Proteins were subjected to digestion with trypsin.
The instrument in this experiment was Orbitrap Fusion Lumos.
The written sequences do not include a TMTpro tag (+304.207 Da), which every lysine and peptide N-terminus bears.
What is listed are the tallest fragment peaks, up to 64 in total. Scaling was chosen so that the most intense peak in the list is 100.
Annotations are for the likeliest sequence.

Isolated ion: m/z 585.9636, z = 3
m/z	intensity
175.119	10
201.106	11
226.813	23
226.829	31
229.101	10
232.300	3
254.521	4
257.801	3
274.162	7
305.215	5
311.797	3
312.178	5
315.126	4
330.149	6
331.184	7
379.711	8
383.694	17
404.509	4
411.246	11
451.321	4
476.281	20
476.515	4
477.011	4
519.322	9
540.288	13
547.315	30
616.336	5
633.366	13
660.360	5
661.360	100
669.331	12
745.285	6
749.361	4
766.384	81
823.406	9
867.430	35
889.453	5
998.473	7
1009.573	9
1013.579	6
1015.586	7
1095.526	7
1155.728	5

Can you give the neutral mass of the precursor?
The expression (m/z − 1.00728) × 3 evaluates to 1754.869 Da.

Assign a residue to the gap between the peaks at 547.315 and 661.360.
Between the peaks lies a gap of 114.045, matching asparagine (N), for which the residue mass is 114.043.

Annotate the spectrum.
175.119 [y(1)+ +R] | 312.178 [y(2)+ +H] | 411.246 [y(3)+ +V] | 540.288 [y(4)+ +E] | 669.331 [y(5)+ +E] | 766.384 [y(6)+ +P] | 383.694 [y(6)++] | 867.430 [y(7)+ +T] | 998.473 [y(8)+ +M] | 1095.526 [y(9)+ +P] | 476.281 [b(2)+ +NG] | 547.315 [b(3)+ +A] | 661.360 [b(4)+ +N] | 889.453 [b(6)+ +PM] | 749.361 [y(6)-NH3+] | 519.322 [a(3)+] | 633.366 [a(4)+] | 201.106 [internal PM-CO] | 229.101 [internal PM] | 330.149 [internal PMT] | 305.215 [whole tag]

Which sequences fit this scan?
#1 NGANPMTPEEVHR, very strong

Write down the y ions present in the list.
y1, y2, y3, y4, y5, y6, y7, y8 and y9.

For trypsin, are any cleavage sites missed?
No site was missed.

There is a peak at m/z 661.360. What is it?
The peak at m/z 661.360 is assigned to b(4)+, which represents the first 4 residues (NGAN), charge 1+.